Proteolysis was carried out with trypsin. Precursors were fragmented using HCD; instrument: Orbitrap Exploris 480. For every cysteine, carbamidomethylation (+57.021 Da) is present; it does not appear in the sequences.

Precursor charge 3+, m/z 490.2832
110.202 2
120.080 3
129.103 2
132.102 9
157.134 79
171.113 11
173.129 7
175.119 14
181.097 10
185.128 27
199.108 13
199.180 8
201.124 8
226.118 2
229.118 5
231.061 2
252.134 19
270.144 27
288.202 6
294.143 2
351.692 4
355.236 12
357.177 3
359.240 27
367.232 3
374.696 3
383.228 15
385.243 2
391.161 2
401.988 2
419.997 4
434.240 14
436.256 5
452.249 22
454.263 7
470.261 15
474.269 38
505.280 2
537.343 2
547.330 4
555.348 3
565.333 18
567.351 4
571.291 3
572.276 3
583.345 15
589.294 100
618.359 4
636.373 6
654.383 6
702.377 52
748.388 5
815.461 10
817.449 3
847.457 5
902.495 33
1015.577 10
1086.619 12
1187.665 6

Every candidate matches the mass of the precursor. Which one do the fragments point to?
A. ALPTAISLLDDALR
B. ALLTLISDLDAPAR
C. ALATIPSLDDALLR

ALPTAISLLDDALR, labeled A. Matching the b and y ions to the spectrum gives 17 for A, 2 for B and 9 for C.

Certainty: 99%
Fragment matches:
157.134 a2
171.113 internal PT-CO
173.129 internal IS-CO
175.119 y1
181.097 internal PT-H2O
185.128 b2
199.108 internal PT
201.124 internal IS
229.118 internal LD
231.061 internal DD
252.134 internal PTA-H2O
270.144 internal PTA
288.202 y2
351.692 y6^2
355.236 a4
359.240 y3
383.228 b4
385.243 internal AISL
436.256 b5-H2O
454.263 b5
470.261 internal PTAIS
474.269 y4
567.351 b6
583.345 internal PTAISL
589.294 y5
636.373 b7-H2O
654.383 b7
702.377 y6
815.461 y7
902.495 y8
1015.577 y9
1086.619 y10
1187.665 y11